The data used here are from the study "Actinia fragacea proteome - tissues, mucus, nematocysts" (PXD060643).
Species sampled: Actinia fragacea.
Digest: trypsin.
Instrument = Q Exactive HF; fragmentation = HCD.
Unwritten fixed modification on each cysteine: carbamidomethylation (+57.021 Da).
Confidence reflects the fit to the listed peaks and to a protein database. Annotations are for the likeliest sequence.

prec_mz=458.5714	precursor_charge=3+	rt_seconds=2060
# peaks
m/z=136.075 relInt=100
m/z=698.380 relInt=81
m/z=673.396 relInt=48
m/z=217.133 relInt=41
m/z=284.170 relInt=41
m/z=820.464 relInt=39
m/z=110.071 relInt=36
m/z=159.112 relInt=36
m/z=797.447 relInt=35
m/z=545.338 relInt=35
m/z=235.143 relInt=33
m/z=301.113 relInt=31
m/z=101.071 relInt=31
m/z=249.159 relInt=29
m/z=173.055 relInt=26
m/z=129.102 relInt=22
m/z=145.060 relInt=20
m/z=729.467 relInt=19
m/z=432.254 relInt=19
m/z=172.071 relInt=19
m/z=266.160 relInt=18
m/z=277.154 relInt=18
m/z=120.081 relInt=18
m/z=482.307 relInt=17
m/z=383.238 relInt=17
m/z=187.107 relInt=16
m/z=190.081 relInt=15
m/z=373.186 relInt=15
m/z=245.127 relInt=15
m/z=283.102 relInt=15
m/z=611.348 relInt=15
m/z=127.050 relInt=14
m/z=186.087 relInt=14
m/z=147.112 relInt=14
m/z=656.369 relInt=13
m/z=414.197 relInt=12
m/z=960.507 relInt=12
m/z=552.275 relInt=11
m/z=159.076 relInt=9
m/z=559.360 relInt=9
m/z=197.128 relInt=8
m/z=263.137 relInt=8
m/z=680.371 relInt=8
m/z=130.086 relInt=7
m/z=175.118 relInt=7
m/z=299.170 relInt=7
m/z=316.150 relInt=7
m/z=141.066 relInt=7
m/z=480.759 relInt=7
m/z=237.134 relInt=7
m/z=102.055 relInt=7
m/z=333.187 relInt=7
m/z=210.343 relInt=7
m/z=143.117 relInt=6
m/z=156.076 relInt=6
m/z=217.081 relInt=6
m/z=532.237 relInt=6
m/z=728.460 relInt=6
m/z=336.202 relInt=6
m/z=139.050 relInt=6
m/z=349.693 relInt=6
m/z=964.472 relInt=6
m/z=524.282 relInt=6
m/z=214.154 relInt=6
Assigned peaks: 147.112 is y1 +K | 284.170 is y2 +H | 383.238 is y3 +V | 482.307 is y4 +V | 611.348 is y5 +E | 698.380 is y6 +S | 349.693 is y6^2 | 797.447 is y7 +V | 960.507 is y8 +Y | 480.759 is y8^2 | 173.055 is b2 +DG | 301.113 is b3 +Q | 414.197 is b4 +L | 129.102 is y1-H2O | 130.086 is y1-NH3 | 266.160 is y2-H2O | 680.371 is y6-H2O | 283.102 is b3-H2O | 145.060 is a2 | 159.112 is VS-CO internal | 186.087 is GQ internal | 187.107 is VS internal | 217.081 is SE internal | 235.143 is YV-CO internal | 237.134 is VH internal | 249.159 is LY-CO internal | 263.137 is YV internal | 277.154 is LY internal | 299.170 is GQL internal | 316.150 is VSE internal | 336.202 is VVH internal | 101.071 is imm. Q | 102.055 is imm. E | 110.071 is imm. H | 136.075 is imm. Y
Peptide call: DGQLYVSEVVHK [99%]
PTMs: none | Chemical formula: C61H96N16O20 | Precursor error: -4.6 ppm | Share of listed intensity explained: 64% | Source protein: Leukocyte elastase inhibitor-like (LOC116293968, A0A6P8HXD8) | Protein positions: 348-359 | Measured neutral mass: 1372.692 Da | Order taken from the database: D1-G2